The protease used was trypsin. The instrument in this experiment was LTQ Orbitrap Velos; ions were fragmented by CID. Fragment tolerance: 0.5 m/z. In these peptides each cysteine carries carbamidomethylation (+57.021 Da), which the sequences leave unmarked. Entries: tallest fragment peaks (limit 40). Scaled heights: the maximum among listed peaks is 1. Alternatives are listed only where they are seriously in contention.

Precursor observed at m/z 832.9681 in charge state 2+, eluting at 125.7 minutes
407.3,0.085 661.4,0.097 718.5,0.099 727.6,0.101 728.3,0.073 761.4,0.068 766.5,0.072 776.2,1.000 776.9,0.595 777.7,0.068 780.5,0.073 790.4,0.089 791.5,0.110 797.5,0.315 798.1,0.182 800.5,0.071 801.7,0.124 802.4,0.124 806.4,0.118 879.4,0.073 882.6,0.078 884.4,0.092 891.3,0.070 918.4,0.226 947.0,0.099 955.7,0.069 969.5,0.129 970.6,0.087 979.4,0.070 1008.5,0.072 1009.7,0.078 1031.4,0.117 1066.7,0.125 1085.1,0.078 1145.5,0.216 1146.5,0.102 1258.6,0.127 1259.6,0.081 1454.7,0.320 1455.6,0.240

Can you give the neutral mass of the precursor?
1663.922 Da, obtained as 2 × (m/z − 1.00728).

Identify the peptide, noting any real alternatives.
LPPVLNLQELEAYR(+10.01)
ID confidence: confident

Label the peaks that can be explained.
407.3 b4 | 661.4 y5 | 728.3 y12 2+ | 776.2 y13 2+ | 790.4 y6 | 918.4 y7 | 1031.4 y8 | 1145.5 y9 | 1146.5 y9 M+1 | 1258.6 y10 | 1259.6 y10 M+1 | 1454.7 y12 | 1455.6 y12 M+1

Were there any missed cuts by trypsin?
No missed sites.